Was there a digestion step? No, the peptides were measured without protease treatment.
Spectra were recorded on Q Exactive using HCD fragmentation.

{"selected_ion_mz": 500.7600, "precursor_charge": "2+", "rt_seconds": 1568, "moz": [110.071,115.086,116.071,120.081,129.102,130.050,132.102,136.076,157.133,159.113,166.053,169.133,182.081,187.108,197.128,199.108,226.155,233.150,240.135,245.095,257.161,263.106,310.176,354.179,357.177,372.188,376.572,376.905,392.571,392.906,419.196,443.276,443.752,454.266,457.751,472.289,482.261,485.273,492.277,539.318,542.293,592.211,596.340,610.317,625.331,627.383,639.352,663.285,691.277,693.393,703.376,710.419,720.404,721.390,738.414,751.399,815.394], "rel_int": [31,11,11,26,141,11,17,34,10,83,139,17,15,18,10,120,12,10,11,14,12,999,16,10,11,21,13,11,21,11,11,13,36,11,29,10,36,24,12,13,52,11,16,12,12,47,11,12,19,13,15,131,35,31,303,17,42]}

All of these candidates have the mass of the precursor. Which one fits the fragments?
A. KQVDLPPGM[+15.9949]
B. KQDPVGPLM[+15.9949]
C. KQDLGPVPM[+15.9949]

C, which is KQDLGPVPM[+15.9949]. Totals of matched b and y ions: 2 for A, 4 for B and 8 for C.

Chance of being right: 0.99
Fragment assignments:
ion	m/z
y1	166.05
y2	263.11
b2	257.16
b3	372.19
b4	485.27
b5	542.29
b6	639.35
b7	738.41
y2-CH4SO	199.11
y2-H2O	245.10
b2-NH3	240.14
b3-H2O	354.18
b7-H2O	720.40
b7-NH3	721.39
a7	710.42
internal PV-CO	169.13
internal PV	197.13
internal QDL	357.18